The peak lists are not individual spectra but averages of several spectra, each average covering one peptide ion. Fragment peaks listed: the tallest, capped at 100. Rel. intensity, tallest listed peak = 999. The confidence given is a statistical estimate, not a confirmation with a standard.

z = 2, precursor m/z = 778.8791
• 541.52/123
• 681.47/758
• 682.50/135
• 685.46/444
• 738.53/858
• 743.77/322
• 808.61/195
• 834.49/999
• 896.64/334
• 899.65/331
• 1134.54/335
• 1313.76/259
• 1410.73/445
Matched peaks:
b6+	738.53
b9+	1134.54
b11+	1410.73
y7-H3PO4+	834.49
Top candidate: FLVHQLS[+79.9663]NDYIK, good
Modifications: phosphorylation on S7
Bond coverage: 3 of 11
Order not shown by the fragments: F1-L6, S7-D9, Y10-I11

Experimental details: The specimen is from Plasmodium falciparum. The fragmentation method was CID. Fragment m/z values are accurate only to about 0.5.